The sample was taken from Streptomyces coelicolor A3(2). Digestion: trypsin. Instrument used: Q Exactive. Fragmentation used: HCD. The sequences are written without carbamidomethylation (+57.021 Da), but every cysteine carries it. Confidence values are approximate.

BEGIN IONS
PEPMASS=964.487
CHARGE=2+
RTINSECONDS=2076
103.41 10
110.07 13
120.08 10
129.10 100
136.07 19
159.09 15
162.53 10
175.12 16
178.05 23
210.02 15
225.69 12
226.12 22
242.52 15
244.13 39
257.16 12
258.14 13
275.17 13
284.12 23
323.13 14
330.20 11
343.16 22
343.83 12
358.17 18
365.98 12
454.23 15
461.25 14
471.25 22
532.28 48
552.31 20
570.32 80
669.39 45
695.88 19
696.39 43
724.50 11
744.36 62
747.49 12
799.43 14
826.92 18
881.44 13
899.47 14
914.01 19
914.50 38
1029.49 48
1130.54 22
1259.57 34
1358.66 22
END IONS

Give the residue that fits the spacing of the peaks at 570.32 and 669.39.
Measured gap 99.07 versus residue mass 99.07: a match to valine (V).

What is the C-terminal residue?
Residue: lysine (K).

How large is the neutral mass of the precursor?
1926.959 Da, found by subtracting 1.00728 from the m/z and multiplying the difference by 2.

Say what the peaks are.
* 275.17 = y2
* 461.25 = y3
* 532.28 = y4
* 744.36 = y6
* 1029.49 = y9
* 1130.54 = y10
* 1259.57 = y11
* 1358.66 = y12
* 343.16 = b3
* 471.25 = b4
* 570.32 = b5
* 669.39 = b6
* 899.47 = b8
* 129.10 = y1-H2O
* 257.16 = y2-H2O
* 258.14 = y2-NH3
* 454.23 = b4-NH3
* 552.31 = b5-H2O
* 244.13 = int(DK)
* 284.12 = int(PDA)
* 358.17 = int(NDK)
* 159.09 = W immonium

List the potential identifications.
{"INDKVVETPSTPDAWQK": "99%"}

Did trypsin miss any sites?
missed=1; after K4.

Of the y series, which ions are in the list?
y2, y3, y4, y6, y9, y10, y11 and y12.

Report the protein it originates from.
Membrane protein (SCO2067, Q9S2S3), residues 241 to 257.

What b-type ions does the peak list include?
b3, b4, b5, b6 and b8.